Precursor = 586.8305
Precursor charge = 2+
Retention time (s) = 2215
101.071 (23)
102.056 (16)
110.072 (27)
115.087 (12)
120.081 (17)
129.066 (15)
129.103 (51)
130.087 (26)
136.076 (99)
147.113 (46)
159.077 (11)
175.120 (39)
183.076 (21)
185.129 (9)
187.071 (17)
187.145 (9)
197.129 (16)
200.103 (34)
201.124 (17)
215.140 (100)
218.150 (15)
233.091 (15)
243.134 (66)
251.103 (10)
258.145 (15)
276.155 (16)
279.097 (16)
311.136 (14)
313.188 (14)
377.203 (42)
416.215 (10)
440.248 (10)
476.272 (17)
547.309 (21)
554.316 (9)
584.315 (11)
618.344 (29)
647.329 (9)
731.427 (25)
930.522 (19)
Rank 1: IEAQLAAVTEK
Reliability: confident, 99%
Modifications: none; Calculated mass: 1171.6449 Da; Precursor mass error: +1.4 ppm; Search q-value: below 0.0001; From protein: Exonuclease SbcC (HMPREF9195_00400, A0AA87NNE3); Precursor neutral mass: 1171.646 Da; Order not shown by the fragments: I1-E2, A3-Q4
Ions assigned: 147.113 y1 | 276.155 y2 | 377.203 y3 | 476.272 y4 | 547.309 y5 | 618.344 y6 | 731.427 y7 | 930.522 y9 | 243.134 b2 | 129.103 y1-H2O | 130.087 y1-NH3 | 258.145 y2-H2O | 215.140 a2 | 185.129 internal LA | 200.103 internal AQ | 201.124 internal VT | 313.188 internal AQL | 101.071 Imm-Q | 102.056 Imm-E

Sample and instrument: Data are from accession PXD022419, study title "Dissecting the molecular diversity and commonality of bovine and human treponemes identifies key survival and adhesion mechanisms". The sample: material: cell pellet. The proteins underwent trypsin digestion. The mass spectrometer was Q Exactive.